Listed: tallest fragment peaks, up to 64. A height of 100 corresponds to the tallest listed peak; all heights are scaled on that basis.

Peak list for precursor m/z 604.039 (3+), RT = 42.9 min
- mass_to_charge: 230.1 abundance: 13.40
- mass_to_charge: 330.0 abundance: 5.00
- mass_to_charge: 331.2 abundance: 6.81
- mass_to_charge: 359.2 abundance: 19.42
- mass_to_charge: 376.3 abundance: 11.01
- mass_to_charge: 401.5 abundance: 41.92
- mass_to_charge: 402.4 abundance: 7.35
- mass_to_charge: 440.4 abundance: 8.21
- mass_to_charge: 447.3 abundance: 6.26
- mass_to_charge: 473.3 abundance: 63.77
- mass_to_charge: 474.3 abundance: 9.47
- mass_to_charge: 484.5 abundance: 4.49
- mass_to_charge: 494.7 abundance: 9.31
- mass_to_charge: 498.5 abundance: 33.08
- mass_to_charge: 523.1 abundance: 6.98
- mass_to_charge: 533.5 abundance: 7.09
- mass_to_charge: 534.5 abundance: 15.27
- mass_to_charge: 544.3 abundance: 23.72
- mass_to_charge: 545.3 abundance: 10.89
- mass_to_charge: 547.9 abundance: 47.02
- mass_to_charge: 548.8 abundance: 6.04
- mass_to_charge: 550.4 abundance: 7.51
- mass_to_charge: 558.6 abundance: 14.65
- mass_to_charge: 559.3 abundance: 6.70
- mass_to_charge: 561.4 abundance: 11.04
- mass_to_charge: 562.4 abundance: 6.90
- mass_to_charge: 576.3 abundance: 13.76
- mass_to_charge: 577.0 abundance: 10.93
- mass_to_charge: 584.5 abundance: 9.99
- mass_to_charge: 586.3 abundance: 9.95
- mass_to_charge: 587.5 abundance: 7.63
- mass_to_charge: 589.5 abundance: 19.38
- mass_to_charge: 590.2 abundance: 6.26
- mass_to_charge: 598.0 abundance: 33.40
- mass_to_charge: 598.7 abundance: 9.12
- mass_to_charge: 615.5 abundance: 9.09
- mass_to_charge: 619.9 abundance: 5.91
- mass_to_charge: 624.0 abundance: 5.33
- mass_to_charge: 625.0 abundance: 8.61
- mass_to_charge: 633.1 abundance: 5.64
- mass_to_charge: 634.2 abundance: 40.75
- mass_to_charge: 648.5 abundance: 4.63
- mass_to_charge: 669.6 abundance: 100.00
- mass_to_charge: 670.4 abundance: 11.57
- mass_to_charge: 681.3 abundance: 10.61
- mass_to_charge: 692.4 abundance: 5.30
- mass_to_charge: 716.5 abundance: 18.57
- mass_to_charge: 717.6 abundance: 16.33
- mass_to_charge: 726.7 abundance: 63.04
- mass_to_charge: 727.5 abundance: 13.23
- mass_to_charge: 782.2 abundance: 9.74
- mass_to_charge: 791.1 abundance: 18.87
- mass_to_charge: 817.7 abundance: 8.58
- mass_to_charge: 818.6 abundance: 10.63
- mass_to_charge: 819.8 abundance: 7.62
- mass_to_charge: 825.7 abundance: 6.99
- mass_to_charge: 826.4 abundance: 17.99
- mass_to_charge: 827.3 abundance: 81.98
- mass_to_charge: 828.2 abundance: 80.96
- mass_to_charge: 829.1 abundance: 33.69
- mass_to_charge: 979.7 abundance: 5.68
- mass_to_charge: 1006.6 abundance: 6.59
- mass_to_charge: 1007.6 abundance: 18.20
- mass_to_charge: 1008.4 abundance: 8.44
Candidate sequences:
- [TMT6plex]-EE[Dehydrated]K[TMT6plex]PAVTAAPK[TMT6plex] [80%]
- [TMT6plex]-E[Dehydrated]EK[TMT6plex]PAVTAAPK[TMT6plex] [5%]
The fragments leave the site open.
Fragment matches for the leading candidate: 669.6 (b9²⁺); 473.3 (y2); 726.7 (y10²⁺); 547.9 (b6²⁺); 634.2 (b8²⁺); 598.0 (prec-H2O³⁺); 498.5 (b5²⁺); 544.3 (y3); 589.5 (b7-H2O²⁺); 716.5 (y5); 376.3 (y1); 545.3 (y3 M+1); 474.3 (y2 M+1); 615.5 (y4); 625.0 (b8-H2O²⁺); 331.2 (a1)

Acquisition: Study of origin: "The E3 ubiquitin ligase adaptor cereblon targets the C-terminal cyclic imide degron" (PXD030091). The study covers Homo sapiens and Bos taurus. S-trap cleanup and on-trap trypsin digestion (47 °C, 1 h); TMT isobaric labelling quenched with Tris; high-pH reversed-phase fractionation quenched with formic acid; LC-MS/MS on Orbitrap Fusion Lumos. Conditions of this sample: material: eye lens; extract: tryptic peptides, high-pH reversed-phase fraction; fraction: 4. Proteins were subjected to digestion with trypsin. The spectra come from Orbitrap Fusion Lumos, and fragmentation was by CID. Fragments were measured at unit resolution, so match them within 0.5 m/z.